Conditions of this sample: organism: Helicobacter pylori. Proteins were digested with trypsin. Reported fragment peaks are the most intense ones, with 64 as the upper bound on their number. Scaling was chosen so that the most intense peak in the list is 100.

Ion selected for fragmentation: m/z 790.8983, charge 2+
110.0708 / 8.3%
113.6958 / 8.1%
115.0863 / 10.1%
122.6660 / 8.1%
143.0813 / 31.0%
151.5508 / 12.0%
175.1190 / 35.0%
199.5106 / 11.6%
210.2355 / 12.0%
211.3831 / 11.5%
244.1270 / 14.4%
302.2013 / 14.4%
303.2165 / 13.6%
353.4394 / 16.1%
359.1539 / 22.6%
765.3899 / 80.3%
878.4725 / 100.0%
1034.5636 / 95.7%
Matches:
1) AATDSTGVIAFDEKR [very strong]
Mods: none
Elemental formula: C67H109N19O25
Bonds covered: 8 of 14
Source protein: Tryptophan--tRNA ligase (trpS, A0AB37V025)
Protein positions: 223-237
Taxon: Helicobacter pylori
Neutral mass: 1579.782 Da
Order taken from the database: S5-T6, G7-V8, A10-E13
Identified fragments: 175.1190 y1+, 303.2165 y2+, 765.3899 y6+, 878.4725 y7+, 1034.5636 y9+, 143.0813 b2+, 244.1270 b3+, 359.1539 b4+, 115.0863 a2+